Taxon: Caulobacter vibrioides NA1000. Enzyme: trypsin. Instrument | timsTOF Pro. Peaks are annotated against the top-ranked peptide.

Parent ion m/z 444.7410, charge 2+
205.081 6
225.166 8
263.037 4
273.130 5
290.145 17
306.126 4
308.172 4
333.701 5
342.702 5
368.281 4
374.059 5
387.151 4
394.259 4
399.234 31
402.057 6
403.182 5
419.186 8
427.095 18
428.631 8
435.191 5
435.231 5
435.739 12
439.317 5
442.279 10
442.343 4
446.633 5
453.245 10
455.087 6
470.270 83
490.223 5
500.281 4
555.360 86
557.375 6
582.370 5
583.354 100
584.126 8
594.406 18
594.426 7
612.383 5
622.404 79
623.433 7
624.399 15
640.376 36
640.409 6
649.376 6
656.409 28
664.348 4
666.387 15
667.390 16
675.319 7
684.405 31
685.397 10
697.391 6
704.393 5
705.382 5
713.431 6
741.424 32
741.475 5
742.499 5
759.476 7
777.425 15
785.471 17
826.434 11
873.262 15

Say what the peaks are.
205.081 is y2 +GE; 306.126 is y3 +T; 399.234 is b3 +RIE; 470.270 is b4 +A; 583.354 is b5 +L; 684.405 is b6 +T; 342.702 is b6(2+); 741.424 is b7 +G; 453.245 is b4-17; 666.387 is b6-18; 333.701 is b6-18(2+); 442.279 is a4; 555.360 is a5; 656.409 is a6; 713.431 is a7; 435.739 is parent-18(2+)

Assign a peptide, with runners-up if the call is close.
RIEALTGE
Assignment confidence: fairly high

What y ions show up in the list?
y2 and y3.

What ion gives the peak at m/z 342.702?
Ion b6(2+) is the peak at m/z 342.702: the first 6 residues (RIEALT), charge 2+.

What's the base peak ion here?
Assignment for m/z 583.354: b5, i.e. the first 5 residues (RIEAL), charge 1+.